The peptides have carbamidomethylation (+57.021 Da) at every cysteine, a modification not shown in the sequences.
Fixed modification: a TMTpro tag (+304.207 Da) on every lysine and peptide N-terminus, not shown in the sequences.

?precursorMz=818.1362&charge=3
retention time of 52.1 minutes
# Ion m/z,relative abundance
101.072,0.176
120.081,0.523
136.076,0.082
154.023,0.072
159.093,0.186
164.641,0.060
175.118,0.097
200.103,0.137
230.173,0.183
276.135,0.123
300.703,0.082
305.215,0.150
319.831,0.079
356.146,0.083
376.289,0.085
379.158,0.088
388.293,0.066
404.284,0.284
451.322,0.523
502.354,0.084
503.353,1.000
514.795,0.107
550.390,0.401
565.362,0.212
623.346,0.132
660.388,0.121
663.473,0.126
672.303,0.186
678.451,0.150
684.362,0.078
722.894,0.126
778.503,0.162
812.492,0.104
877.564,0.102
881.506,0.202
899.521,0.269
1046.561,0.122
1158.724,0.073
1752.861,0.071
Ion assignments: 503.35 -> b2+, 451.32 -> y1+, 120.08 -> imm. F, 550.39 -> y2+, 404.28 -> b1+, 899.52 -> b6+, 881.51 -> b6-H2O+, 672.30 -> int(PPDSFQ), 101.07 -> imm. Q, 778.50 -> y4+, 305.22 -> whole tag, 200.10 -> int(QA), 663.47 -> y3+, 276.14 -> int(FQ), 812.49 -> b5+, 877.56 -> y5+, 376.29 -> a1+
Sequences that fit:
1. VVPPDSFQAQAMVDIVK [very high, 99%]
Modified residues: only the fixed ones
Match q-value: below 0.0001
From protein: Metabotropic glutamate receptor 7 (Grm7, Q68ED2)
Taxon: Mus musculus
Precursor neutral mass: 2451.387 Da

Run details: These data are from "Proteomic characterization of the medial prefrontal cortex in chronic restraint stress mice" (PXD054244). The sample originates from Mus musculus. Sample details: material: medial prefrontal cortex. Proteins were cut into peptides with trypsin. Spectra were acquired on Orbitrap Fusion Lumos.